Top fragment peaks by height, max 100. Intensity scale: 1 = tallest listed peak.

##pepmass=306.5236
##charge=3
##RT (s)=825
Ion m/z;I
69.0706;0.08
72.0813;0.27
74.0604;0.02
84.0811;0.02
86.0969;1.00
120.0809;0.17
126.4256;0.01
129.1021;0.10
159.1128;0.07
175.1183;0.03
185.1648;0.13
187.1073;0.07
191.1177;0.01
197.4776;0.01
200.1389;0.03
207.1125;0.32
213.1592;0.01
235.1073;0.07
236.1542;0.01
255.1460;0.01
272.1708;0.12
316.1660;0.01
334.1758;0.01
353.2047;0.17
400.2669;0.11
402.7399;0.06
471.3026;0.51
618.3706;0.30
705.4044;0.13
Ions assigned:
immonium V	72.08
immonium K-NH3	84.08
immonium L/I	86.10
immonium F	120.08
VS-CO internal	159.11
y1	175.12
a2	185.16
VS internal	187.11
AK internal	200.14
SF-CO internal	207.11
b2	213.16
SF internal	235.11
y4^2	236.15
y2-NH3	255.15
y2	272.17
VSF-H2O internal	316.17
VSF internal	334.18
y6^2	353.20
y3	400.27
y7^2	402.74
y4	471.30
y5	618.37
y6	705.40
Candidate: IVSFAKPR
Probability correct: 99%
Elemental formula: C43H72N12O10 | Error: -0.5 ppm | Share of listed intensity explained: 94% | Bond coverage: 7 of 7 | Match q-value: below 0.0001 | Protein match: PCI domain-containing protein (SMACR_04308, A0A8S9A2G9) | Position in protein: 433-440 | Species: Sordaria macrospora | Residues whose order the peaks leave open: none

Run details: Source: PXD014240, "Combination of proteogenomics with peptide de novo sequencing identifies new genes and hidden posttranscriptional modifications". The biological source of the sample is Sordaria macrospora. The sample: strain: R19027 (wild type); genotype: wild type; genome: PRJNA391581; material: mycelium; time: 7 days; medium: BMM liquid medium; method: trypsin digestion, pH 8. Proteolysis was carried out with trypsin.